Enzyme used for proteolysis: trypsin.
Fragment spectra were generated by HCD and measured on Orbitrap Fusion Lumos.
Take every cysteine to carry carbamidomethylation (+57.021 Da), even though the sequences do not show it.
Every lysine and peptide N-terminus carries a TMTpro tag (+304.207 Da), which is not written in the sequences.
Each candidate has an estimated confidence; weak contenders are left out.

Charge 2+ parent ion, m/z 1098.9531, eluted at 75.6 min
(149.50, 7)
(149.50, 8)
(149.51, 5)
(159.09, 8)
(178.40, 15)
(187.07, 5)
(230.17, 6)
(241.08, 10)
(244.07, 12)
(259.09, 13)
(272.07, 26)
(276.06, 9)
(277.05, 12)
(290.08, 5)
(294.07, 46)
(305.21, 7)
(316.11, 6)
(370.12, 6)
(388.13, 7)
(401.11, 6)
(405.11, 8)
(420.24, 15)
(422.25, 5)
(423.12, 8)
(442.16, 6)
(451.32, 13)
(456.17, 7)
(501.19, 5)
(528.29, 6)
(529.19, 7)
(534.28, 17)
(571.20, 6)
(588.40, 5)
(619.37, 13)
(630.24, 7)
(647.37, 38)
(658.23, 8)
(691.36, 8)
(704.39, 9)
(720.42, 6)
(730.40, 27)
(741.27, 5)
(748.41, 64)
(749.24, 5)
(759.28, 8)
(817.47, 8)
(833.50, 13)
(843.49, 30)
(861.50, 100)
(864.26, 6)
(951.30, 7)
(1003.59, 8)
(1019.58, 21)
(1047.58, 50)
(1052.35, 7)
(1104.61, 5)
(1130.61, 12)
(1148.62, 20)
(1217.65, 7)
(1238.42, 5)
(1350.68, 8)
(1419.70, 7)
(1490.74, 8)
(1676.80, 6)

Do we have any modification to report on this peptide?
Yes, it carries phosphorylation on S10.

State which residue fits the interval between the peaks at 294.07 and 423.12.
The residue matching the gap of 129.05 is glutamate (E), residue mass 129.04.

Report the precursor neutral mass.
2195.892 Da, from (m/z − 1.00728) × 2.

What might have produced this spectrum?
DNLTLWTSDS[+79.9663]AGEECD [confident]

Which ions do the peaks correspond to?
294.07: y2
423.12: y3
420.24: b1
534.28: b2
647.37: b3
748.41: b4
861.50: b5
1047.58: b6
1148.62: b7
1350.68: b9
276.06: y2-H2O
405.11: y3-H2O
749.24: y7-H3PO4
864.26: y8-H3PO4
951.30: y9-H3PO4
1052.35: y10-H3PO4
1238.42: y11-H3PO4
730.40: b4-H2O
843.49: b5-H2O
1130.61: b7-H2O
1217.65: b8-H2O
1419.70: b10-H3PO4
1490.74: b11-H3PO4
1676.80: b13-H3PO4
619.37: a3
720.42: a4
833.50: a5
1019.58: a6
187.07: internal GE
241.08: internal EE-H2O
259.09: internal EE
272.07: internal EC-H2O
290.08: internal EC
316.11: internal GEE
159.09: immonium W
305.21: tag ion

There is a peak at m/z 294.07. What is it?
Peak m/z 294.07 -> y2: the last 2 residues (CD), charge 1+.

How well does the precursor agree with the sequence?
Error +1.2 ppm vs. calculated m/z 1098.9518.

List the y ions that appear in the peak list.
y2 and y3.